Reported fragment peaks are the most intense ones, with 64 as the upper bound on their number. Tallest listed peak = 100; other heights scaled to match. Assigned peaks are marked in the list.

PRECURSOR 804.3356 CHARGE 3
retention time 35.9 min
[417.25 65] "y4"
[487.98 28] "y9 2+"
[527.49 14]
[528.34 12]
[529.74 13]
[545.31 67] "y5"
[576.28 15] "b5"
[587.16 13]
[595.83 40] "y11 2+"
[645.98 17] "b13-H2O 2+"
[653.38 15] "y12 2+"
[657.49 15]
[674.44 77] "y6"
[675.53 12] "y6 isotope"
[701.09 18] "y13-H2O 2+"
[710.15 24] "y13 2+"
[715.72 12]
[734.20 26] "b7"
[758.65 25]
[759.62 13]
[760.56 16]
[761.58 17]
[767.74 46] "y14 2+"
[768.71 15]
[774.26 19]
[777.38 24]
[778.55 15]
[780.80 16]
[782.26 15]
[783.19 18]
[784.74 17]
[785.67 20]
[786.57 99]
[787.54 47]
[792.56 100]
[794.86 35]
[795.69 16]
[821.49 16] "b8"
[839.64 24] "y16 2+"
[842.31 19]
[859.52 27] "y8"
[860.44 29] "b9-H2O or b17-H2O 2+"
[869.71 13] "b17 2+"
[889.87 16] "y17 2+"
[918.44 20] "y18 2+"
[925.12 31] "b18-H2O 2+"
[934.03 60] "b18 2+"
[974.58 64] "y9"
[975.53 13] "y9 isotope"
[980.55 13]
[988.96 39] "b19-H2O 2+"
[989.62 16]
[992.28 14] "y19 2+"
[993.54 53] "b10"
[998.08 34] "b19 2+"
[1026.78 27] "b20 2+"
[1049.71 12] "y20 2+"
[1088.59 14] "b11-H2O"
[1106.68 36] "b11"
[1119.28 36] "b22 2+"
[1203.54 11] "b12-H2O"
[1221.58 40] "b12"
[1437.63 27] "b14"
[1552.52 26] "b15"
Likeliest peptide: ALEDM(ox)GTSGDLDSEDGQEQGGQR
Estimated probability: 0.99
Mods: oxidation on M5 | Molecular formula: C92H147N29O45S | Theoretical neutral mass: 2409.9827 Da | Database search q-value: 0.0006 | Source protein: Cell fate regulator YaaT, PSP1 superfamily (Controls sporulation, competence, biofilm development) (SAMN02745229_02939, A0A1M6AE41) | Residues: 294-316 | Species: Butyrivibrio fibrisolvens | Order taken from the database: A1-E3, S13-E14, G16-Q17, G21-Q22

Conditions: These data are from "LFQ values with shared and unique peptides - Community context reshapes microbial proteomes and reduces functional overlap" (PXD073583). Recorded for this sample: medium: YCFA medium. The proteins had been digested by trypsin. Dissociation method: CID. Fragments were measured at unit resolution, so match them within 0.5 m/z.